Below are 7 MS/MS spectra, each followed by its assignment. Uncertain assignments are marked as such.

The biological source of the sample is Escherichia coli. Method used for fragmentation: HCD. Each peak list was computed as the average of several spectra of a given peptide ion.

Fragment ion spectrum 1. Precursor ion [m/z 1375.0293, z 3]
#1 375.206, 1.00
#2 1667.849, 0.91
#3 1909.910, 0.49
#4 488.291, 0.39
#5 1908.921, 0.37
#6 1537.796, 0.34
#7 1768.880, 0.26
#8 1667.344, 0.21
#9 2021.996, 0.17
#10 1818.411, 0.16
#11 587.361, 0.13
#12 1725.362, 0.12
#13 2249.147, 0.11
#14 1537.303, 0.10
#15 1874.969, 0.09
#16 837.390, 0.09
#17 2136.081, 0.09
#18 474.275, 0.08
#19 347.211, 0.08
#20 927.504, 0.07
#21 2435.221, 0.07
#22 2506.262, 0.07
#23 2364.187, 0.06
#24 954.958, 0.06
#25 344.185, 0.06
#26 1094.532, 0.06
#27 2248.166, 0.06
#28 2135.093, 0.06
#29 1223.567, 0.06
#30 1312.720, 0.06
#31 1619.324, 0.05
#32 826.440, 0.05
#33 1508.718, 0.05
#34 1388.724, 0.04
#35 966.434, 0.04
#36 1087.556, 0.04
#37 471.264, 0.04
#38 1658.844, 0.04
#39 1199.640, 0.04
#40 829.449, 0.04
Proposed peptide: NFIIVSDPYPTVSALAADLILPTAMWVEKEGAYGN[+0.9840]AER
Estimated probability: 90%
Could also be: none
Marked peaks: y17 = 1909.91; y19 = 2136.08; y20 = 2249.15; y21 = 2364.19; y22 = 2435.22; y23 = 2506.26; y29^2 = 1537.80; y30^2 = 1619.32; y31^2 = 1667.85; y32^2 = 1725.36; y33^2 = 1768.88; y34^2 = 1818.41; b3 = 375.21; b4 = 488.29; b5 = 587.36; b18 = 1874.97; y31-H2O^2 = 1658.84; b4-NH3 = 471.26; a3 = 347.21

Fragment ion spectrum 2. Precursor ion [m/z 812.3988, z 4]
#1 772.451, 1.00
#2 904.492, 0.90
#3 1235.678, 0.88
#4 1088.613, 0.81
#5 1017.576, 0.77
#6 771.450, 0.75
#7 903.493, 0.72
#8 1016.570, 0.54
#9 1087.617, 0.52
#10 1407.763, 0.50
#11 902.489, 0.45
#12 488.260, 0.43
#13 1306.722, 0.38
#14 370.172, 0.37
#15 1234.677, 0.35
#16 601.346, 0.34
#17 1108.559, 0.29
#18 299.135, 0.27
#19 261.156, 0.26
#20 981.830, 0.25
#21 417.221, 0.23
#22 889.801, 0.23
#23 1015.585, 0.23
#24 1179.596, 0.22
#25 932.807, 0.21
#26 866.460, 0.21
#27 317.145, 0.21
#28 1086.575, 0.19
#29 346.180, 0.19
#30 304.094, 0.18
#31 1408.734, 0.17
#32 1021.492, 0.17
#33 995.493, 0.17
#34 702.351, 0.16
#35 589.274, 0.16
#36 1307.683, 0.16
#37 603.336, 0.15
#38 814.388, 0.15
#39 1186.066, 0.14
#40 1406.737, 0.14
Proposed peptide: N[+0.9840]GMFEAIINHESEQIRPLDNAYTDILNK
Estimated probability: 55%
Could also be: anything else, probability 45%
Marked peaks: y2 = 261.16; y7 = 866.46; y17^2 = 995.49; y23^3 = 889.80; y24^3 = 932.81; y25^3 = 981.83; b3 = 304.09

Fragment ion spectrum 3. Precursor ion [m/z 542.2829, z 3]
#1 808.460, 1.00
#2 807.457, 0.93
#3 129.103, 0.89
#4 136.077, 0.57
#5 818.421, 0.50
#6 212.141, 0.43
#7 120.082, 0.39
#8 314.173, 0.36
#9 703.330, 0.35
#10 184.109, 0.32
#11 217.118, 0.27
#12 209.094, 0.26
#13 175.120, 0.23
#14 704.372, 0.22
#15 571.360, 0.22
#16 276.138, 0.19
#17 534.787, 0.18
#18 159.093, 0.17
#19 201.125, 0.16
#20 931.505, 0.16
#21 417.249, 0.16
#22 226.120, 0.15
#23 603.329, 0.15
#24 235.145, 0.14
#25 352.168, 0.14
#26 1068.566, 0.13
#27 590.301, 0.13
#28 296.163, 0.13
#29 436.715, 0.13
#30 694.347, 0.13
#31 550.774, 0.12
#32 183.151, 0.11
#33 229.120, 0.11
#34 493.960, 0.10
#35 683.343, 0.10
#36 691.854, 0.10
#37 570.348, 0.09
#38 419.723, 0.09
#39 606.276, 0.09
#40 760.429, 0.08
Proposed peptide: NKWQHINTWLER
Estimated probability: 99%
Could also be: none
Marked peaks: y1 = 175.12; y3 = 417.25; y4 = 603.33; y5 = 704.37; y6 = 818.42; y7 = 931.51; y8 = 1068.57; y8^2 = 534.79; y10^2 = 691.85; b5 = 694.35; y9-NH3^2 = 590.30; y10-NH3^2 = 683.34; b2-NH3 = 226.12; imm W = 159.09

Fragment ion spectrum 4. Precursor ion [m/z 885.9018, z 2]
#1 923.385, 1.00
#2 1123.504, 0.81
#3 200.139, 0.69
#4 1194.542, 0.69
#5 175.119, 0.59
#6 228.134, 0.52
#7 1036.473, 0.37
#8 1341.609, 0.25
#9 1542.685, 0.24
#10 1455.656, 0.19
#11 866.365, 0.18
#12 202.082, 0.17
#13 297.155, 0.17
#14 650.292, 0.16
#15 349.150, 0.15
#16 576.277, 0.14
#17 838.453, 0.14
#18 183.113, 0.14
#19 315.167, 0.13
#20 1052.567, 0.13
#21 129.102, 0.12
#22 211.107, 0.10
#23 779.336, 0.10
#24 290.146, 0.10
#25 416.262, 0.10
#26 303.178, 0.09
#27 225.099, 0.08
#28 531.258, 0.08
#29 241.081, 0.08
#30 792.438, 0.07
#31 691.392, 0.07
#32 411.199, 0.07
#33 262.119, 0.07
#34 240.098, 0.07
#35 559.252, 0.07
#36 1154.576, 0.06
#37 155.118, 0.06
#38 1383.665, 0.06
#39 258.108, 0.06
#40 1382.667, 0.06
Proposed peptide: NLSN[+0.9840]FASLGSEC[+57.0215]TVDR
Estimated probability: 99%
Could also be: none
Marked peaks: y1 = 175.12; y2 = 290.15; y5 = 650.29; y6 = 779.34; y7 = 866.37; y8 = 923.39; y9 = 1036.47; y10 = 1123.50; y11 = 1194.54; y12 = 1341.61; b2 = 228.13; b3 = 315.17; b2-NH3 = 211.11; b3-H2O = 297.16; b5-H2O = 559.25; a2 = 200.14

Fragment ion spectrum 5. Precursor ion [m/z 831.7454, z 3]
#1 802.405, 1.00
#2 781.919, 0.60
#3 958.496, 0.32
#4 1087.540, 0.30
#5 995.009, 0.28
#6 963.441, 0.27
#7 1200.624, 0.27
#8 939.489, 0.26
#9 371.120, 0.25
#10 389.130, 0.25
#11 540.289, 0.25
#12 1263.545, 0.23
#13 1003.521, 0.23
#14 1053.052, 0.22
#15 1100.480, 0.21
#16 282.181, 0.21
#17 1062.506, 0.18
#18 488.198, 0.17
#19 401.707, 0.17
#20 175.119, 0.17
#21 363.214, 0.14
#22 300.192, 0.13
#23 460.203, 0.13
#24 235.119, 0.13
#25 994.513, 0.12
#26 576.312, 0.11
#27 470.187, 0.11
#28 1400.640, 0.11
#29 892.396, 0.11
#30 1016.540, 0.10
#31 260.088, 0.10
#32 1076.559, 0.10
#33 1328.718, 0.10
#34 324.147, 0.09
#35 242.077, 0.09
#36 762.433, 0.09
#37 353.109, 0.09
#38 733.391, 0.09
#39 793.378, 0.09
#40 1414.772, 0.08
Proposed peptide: N[+0.9840]GSEVQSLDPHKIEGVPESNISR
Estimated probability: 99%
Could also be: none
Marked peaks: y1 = 175.12; y5 = 576.31; y7 = 802.41; y7^2 = 401.71; y9 = 958.50; y10 = 1087.54; y11 = 1200.62; y12 = 1328.72; y13^2 = 733.39; y14^2 = 781.92; y17^2 = 939.49; y18^2 = 1003.52; y19^2 = 1053.05; b3 = 260.09; b4 = 389.13; b5 = 488.20; y18-H2O^2 = 994.51; y18-NH3^2 = 995.01; b3-H2O = 242.08; b4-H2O = 371.12; b5-H2O = 470.19; a5 = 460.20; int(PH) = 235.12; int(PHK) = 363.21

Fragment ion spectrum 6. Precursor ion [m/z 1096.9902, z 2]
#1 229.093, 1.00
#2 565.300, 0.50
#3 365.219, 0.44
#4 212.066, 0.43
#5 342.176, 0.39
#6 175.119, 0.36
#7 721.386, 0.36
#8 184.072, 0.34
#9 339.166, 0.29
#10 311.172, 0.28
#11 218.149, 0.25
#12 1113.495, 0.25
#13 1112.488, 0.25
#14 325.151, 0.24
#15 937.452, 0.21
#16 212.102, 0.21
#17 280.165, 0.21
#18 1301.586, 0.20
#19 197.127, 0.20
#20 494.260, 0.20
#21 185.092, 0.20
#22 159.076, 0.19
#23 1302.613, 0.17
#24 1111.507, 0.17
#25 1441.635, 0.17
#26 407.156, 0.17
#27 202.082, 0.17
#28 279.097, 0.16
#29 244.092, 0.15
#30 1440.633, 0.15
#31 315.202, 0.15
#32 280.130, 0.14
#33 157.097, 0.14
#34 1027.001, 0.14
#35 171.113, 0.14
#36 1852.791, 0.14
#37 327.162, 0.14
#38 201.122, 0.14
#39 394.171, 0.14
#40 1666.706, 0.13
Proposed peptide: NNLNASN[+0.9840]YSNYTDGVAEFAK
Estimated probability: 70%
Could also be: NNLNASNYSN[+0.9840]YTDGVAEFAK, probability 20%; NNLN[+0.9840]ASNYSNYTDGVAEFAK, probability 10%
These differ only in where the modification sits.
Marked peaks, assuming the first: y2 = 218.15; y3 = 365.22; y4 = 494.26; y5 = 565.30; y7 = 721.39; y9 = 937.45; y12 = 1301.59; y15 = 1666.71; b2 = 229.09; b3 = 342.18; y2-NH3 = 201.12; b2-NH3 = 212.07; b3-NH3 = 325.15; int(GV) = 157.10; int(AS) = 159.08; int(VA) = 171.11; int(SN-H2O) = 184.07; int(SN) = 202.08; int(N[+0.9840]Y) = 279.10

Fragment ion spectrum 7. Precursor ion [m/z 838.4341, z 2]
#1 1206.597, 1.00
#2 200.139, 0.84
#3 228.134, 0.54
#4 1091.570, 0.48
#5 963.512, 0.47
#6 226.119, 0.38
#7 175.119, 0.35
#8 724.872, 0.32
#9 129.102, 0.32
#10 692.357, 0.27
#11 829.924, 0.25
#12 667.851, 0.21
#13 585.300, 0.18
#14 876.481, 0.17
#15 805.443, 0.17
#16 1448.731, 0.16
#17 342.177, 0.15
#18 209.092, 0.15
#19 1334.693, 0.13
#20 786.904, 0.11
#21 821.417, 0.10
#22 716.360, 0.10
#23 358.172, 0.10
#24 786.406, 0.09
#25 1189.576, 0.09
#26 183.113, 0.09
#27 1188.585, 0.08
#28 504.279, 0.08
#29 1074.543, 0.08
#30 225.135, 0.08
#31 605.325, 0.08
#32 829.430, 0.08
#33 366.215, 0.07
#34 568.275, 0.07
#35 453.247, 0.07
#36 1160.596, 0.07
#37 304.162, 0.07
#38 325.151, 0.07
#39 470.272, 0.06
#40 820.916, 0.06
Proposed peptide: NINKN[+0.9840]QSALSTSIER
Estimated probability: 99%
Could also be: none
Marked peaks: y1 = 175.12; y2 = 304.16; y4 = 504.28; y5 = 605.33; y6 = 692.36; y7 = 805.44; y8 = 876.48; y9 = 963.51; y10 = 1091.57; y11 = 1206.60; y12 = 1334.69; y12^2 = 667.85; y13 = 1448.73; y13^2 = 724.87; b2 = 228.13; b3 = 342.18; b4 = 470.27; b5 = 585.30; y10-NH3 = 1074.54; y11-H2O = 1188.59; y11-NH3 = 1189.58; y13-NH3^2 = 716.36; b3-NH3 = 325.15; b4-NH3 = 453.25; b5-NH3 = 568.28; a2 = 200.14; precursor-H2O^2 = 829.43; precursor-NH3^2 = 829.92; int(NKN[+0.9840]) = 358.17